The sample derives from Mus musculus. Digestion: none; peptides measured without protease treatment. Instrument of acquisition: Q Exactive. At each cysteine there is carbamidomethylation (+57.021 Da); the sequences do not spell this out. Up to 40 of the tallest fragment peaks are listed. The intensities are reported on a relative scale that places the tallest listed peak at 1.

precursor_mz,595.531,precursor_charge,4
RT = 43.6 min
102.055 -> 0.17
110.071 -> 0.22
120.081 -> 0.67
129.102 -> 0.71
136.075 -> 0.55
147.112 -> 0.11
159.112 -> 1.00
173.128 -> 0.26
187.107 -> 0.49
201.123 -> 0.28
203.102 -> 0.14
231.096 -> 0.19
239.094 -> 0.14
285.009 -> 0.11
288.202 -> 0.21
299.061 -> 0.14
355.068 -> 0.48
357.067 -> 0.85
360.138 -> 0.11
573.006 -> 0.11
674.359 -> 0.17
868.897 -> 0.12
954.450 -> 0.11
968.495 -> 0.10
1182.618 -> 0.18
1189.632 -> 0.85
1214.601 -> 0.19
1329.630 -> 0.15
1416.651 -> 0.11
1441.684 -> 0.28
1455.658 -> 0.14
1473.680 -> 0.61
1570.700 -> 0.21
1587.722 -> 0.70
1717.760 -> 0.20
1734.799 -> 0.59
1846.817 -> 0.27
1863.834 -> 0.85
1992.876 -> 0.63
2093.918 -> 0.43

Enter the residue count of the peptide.
The peptide is 20 residues long.

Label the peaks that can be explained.
imm(E) (102.055), imm(H) (110.071), imm(F) (120.081), y1-H2O (129.102), y1 (147.112), a2 (159.112), internal VT-CO (173.128), b2 (187.107), internal VT (201.123), internal TE-CO (203.102), internal TE (231.096), internal TEE (360.138), y9 (1214.601), y10 (1329.630), y11 (1416.651), y12-H2O (1455.658), y12 (1473.680), y13-NH3 (1570.700), y13 (1587.722), y14-NH3 (1717.760), y14 (1734.799), y15-NH3 (1846.817), y15 (1863.834), y16 (1992.876), y17 (2093.918)

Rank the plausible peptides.
SVVTEEFNGSDWERAMKEHK
P(correct): 99%

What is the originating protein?
Centromere protein V (Cenpv, Q9CXS4), residues 225 to 244.